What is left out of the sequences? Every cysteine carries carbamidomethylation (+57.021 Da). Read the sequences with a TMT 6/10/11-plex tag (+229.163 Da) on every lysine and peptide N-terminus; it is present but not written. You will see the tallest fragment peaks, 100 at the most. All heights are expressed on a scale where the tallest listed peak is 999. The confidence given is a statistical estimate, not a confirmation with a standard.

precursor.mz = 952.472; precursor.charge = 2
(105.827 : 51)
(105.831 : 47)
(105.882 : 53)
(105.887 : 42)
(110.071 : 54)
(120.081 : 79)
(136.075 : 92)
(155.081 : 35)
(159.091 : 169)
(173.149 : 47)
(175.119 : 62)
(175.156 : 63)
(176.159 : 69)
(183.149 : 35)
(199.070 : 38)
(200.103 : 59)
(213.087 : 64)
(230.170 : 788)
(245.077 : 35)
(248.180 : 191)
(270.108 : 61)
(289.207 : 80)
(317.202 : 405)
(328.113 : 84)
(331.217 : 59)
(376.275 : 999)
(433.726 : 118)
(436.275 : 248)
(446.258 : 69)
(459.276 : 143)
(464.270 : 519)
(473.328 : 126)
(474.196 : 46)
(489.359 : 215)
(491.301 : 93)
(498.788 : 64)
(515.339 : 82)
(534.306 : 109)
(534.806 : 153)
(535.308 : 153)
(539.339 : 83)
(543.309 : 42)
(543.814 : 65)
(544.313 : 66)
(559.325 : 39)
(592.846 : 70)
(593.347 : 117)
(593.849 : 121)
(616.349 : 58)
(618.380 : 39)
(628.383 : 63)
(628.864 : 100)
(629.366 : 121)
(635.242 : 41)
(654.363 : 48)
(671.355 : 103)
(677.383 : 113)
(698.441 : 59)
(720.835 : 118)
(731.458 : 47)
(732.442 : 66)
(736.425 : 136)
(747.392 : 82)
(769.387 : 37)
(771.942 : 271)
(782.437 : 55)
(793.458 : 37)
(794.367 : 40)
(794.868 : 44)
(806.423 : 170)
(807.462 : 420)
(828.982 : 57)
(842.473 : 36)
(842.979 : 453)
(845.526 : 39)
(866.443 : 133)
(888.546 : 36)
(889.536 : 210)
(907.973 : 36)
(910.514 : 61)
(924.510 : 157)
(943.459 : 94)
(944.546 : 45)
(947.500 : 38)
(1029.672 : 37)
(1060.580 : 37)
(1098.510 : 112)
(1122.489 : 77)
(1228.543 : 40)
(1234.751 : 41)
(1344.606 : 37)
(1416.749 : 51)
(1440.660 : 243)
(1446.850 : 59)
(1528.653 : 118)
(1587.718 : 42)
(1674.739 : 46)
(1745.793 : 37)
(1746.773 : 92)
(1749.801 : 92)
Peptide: SFPGFW(+31.99)DEWDK
Probability correct: 0.85
Mods: dioxidation on W6 | Molecular formula: C85[13C]8H124N16[15N]2O25 | Monoisotopic mass: 1902.9194 Da | Intensity explained: 42% | Cleavages seen: 6 of 10 | Protein's organism: Oceanidesulfovibrio marinus | Measured neutral mass: 1902.929 Da | Order not fixed by the main ion series: P3-D7
Peak assignments: {"376.275": "y1", "230.170": "intact tag", "464.270": "b2", "317.202": "b1", "436.275": "a2", "1440.660": "y9", "806.423": "y4", "159.091": "W immonium", "720.835": "y9(2+)", "1528.653": "b10", "677.383": "y3", "1098.510": "b7", "943.459": "precursor-18(2+)", "491.301": "y2", "289.207": "a1", "120.081": "F immonium", "1122.489": "y6-17", "446.258": "b2-18", "794.868": "y10(2+) 13C", "1587.718": "y10", "543.309": "b3-18", "635.242": "PGFW(+31.99)D internal", "794.367": "y10(2+)"}

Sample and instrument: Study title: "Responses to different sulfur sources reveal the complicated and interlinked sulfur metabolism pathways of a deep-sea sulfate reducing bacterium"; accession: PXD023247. Derived from Oceanidesulfovibrio marinus. Recorded for this sample: run type: fraction series; strain: CS1; material: cells. The proteins were cleaved with trypsin. Spectra were recorded on Q Exactive Plus using HCD fragmentation.